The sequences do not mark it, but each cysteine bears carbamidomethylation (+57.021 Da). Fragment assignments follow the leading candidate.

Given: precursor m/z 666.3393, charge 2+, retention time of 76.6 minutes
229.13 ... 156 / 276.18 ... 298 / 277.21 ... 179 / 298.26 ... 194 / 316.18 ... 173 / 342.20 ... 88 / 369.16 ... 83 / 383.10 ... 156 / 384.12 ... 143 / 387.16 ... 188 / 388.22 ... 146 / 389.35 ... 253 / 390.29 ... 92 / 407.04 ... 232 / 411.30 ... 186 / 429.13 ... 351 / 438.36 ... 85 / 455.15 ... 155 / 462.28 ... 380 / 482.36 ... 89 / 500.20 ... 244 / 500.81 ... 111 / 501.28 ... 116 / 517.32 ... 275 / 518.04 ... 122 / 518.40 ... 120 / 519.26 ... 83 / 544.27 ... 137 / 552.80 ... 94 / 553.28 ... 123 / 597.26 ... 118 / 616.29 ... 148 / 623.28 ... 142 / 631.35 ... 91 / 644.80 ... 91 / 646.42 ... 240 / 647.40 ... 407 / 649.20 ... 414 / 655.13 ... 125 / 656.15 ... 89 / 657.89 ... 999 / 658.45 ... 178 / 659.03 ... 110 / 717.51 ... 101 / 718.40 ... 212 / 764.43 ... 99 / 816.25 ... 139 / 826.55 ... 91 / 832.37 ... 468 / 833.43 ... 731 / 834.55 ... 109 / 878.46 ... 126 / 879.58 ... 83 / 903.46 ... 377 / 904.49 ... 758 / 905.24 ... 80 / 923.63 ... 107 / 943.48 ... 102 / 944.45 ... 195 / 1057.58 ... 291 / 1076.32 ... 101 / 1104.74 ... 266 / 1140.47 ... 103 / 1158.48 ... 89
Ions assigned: y2+ +TR = 276.18, y3+ +L = 389.35, y4+ +Q = 517.32, y5+ +E = 646.42, y6+ +A = 717.51, y7+ +D = 832.37, y8+ +A = 903.46, b2+ +ID = 229.13, b3+ +S = 316.18, b4+ +L = 429.13, b5+ +A = 500.20, b9+ = 943.48, b3-H2O+ = 298.26, b4-H2O+ = 411.30, b5-H2O+ = 482.36, b6-H2O+ = 597.26, b11-NH3+ = 1140.47, y3+ 13C = 390.29
Possible sequences:
- IDSLADAEQLTR | 0.99
Molecular formula: C55H94N16O22; Mass error: -6.6 ppm; Bonds covered: 9 of 11; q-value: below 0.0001; Source protein: Histidinol dehydrogenase (AB1Y20_020653, A0AB34JVT2); Residues: 383-394; Taxon: Prymnesium parvum; Measured neutral mass: 1330.664 Da; Residues whose order the peaks leave open: I1-D2, T11-R12

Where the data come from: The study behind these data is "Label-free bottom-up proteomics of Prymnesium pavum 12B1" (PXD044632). The analysed material came from Prymnesium parvum. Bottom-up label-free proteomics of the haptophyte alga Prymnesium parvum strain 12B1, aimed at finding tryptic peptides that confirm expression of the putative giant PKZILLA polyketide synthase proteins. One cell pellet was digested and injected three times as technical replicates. Recorded for this sample: strain: 12B1; material: lyophilized cell pellet; extract: tryptic peptides (urea/SDS lysate). Digestion enzyme: trypsin. Instrument: Orbitrap Fusion; fragmentation: CID. Expect fragment mass errors of up to 0.5 m/z.